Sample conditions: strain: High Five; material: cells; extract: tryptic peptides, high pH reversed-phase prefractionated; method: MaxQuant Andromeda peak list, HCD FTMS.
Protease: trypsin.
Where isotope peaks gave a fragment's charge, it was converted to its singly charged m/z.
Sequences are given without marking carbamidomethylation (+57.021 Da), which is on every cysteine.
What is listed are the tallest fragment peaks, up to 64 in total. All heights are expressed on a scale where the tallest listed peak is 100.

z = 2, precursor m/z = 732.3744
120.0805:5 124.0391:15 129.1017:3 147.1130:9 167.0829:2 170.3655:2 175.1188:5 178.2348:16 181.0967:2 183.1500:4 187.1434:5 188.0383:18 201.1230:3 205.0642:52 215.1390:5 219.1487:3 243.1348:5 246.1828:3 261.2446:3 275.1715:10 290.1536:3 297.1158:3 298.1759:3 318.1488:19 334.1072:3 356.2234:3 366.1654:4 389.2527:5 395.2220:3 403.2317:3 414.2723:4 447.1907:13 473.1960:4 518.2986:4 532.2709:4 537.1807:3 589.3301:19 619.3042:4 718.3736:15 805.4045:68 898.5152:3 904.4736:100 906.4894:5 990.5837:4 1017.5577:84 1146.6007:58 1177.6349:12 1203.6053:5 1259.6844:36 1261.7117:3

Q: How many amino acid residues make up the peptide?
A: 13 residues.

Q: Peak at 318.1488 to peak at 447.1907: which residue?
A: It works out to 129.0419, which fits glutamate (E) (residue mass 129.0426).

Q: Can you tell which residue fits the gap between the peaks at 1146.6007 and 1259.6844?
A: That is a gap of 113.0837, so it matches leucine or isoleucine (L/I) (residue mass 113.0841).

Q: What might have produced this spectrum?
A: GM[Oxidation]IEIVSEAETLR - very high

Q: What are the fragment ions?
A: 175.1188 y_1, 389.2527 y_3, 518.2986 y_4, 589.3301 y_5, 718.3736 y_6, 805.4045 y_7, 904.4736 y_8, 1017.5577 y_9, 1146.6007 y_10, 1259.6844 y_11, 205.0642 b_2, 318.1488 b_3, 447.1907 b_4, 290.1536 a_3, 187.1434 TL-CO internal, 215.1390 TL internal, 243.1348 IE internal

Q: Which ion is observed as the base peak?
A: What appears at m/z 904.4736 is y_8, namely the last 8 residues (VSEAETLR), charge 1+.

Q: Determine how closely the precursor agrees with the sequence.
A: Against the calculated m/z of 732.3741, the error is +0.3 ppm.

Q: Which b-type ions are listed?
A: b2, b3 and b4.

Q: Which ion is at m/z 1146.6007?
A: Identity of m/z 1146.6007: y_10 - the last 10 residues (EIVSEAETLR), charge 1+.